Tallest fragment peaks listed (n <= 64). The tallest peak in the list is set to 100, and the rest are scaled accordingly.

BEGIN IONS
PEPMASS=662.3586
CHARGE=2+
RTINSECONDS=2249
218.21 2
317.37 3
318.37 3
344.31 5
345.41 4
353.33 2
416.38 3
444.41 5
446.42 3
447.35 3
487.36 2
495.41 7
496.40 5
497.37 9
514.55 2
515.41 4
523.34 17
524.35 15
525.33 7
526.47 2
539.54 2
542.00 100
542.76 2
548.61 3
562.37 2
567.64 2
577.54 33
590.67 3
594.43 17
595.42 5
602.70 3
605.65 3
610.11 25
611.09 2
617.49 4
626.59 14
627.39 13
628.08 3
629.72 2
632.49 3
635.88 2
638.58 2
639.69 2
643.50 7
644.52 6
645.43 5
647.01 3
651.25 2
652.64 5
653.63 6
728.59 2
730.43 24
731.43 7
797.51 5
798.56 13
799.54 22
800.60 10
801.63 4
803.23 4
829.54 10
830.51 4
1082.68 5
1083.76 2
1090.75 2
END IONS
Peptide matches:
#1 AVAPGVVPAPC[+57.0215]ASK, 99%
Molecular formula: C58H98N16O17S | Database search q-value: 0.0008 | Protein match: Copine-7 (Cpne7, Q0VE82) | Measured neutral mass: 1322.703 Da
Annotated peaks: y5 at 562.37 | y7 at 730.43 | y8 at 829.54 | y11 at 1082.68 | y11++ at 542.00 | y12++ at 577.54 | b6 at 495.41 | b7 at 594.43 | b12 at 1090.75 | b7 isotope at 595.42 | y7 isotope at 731.43 | y8 isotope at 830.51 | y11 isotope at 1083.76

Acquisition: The origin of the sample is Mus musculus. Experimental condition: run type: fraction series; material: brain; extract: whole proteome, in-gel tryptic digest; fraction: 7. Proteins were proteolysed with trypsin. Tandem mass spectra were obtained on LTQ Orbitrap by means of CID fragmentation. Fragment masses are of low resolution, good to about 0.5 m/z.